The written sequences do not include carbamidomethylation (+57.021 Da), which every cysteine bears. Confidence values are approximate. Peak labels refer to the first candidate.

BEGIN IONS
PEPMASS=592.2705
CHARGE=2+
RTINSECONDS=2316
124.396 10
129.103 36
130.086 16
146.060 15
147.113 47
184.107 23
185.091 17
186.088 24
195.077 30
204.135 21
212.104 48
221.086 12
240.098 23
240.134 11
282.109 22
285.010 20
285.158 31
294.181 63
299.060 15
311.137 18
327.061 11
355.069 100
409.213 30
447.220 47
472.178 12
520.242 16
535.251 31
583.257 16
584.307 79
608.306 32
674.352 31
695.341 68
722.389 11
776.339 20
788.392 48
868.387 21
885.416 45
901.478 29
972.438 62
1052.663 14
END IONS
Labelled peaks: 147.113 y_1; 294.181 y_2; 409.213 y_3; 608.306 y_5; 695.341 y_6; 885.416 y_7; 972.438 y_8; 535.251 y_9++; 212.104 b_2; 129.103 y_1-H2O; 130.086 y_1-NH3; 520.242 y_4-NH3; 868.387 y_7-NH3; 195.077 b_2-NH3; 282.109 b_3-NH3; 472.178 b_4-NH3; 184.107 a_2; 583.257 prec-H2O++; 185.091 internal PS
Leading candidate: NPSW(+3.99)SAQDFK (fairly confident, 90%)
Error: -3.5 ppm; Bond coverage: 8 of 9; Source protein: DNA, SC111 (AO090701000540, Q2U877); Taxon: Aspergillus oryzae; Neutral mass: 1182.526 Da; Residues whose order the peaks leave open: A6-Q7

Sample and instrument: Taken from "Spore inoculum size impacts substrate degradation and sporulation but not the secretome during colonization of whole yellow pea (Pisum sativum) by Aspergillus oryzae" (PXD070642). Species listed for the study: Lathyrus oleraceus and Aspergillus oryzae RIB40. The sample: material: aqueous extract of colonized pea; time: 7 days; medium: whole yellow pea (solid-state fermentation). Peptides were produced with trypsin as the protease. The instrument used was Orbitrap Exploris 480.